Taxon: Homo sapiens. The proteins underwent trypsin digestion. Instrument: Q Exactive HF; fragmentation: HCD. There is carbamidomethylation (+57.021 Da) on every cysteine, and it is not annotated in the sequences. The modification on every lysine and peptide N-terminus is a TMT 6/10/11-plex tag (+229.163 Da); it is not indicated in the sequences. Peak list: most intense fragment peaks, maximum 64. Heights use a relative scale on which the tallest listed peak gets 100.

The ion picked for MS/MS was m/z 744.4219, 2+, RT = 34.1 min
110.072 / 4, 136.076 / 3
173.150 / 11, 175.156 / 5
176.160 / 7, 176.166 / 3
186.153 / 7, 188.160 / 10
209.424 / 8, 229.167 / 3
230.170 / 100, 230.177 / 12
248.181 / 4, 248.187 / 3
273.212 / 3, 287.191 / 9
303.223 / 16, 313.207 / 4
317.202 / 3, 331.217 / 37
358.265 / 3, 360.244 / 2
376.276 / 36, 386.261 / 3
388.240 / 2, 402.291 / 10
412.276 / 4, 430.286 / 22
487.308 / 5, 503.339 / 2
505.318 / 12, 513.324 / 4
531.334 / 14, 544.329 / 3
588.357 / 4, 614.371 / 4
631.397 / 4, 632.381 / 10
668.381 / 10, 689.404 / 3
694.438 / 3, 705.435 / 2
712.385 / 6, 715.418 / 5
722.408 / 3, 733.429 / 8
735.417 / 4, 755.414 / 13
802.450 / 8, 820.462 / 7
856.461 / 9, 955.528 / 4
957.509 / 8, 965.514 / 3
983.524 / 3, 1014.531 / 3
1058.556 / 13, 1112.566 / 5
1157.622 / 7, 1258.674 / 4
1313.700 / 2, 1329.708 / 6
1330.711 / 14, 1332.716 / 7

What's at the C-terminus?
Lysine (K)

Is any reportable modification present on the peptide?
No, nothing to report.

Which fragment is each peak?
imm Y (136.076), intact tag (230.170), a1 (303.223), b1 (331.217), y1-H2O (358.265), y1 (376.276), a2 (402.291), b2-H2O (412.276), b2 (430.286), y2-H2O (487.308), a3 (503.339), y2 (505.318), b3-H2O (513.324), b3 (531.334), b4-H2O (614.371), b4 (632.381), y3 (668.381), a5 (705.435), b5-H2O (715.418), b5 (733.429), parent-H2O^2+ (735.417), y4 (755.414), b6-H2O (802.450), b6 (820.462), y5 (856.461), a7 (955.528), y6 (957.509), b7-H2O (965.514), b7 (983.524), y7 (1058.556), b8 (1112.566), y8 (1157.622)

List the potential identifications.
{"TVTTTSYEK": "99%"}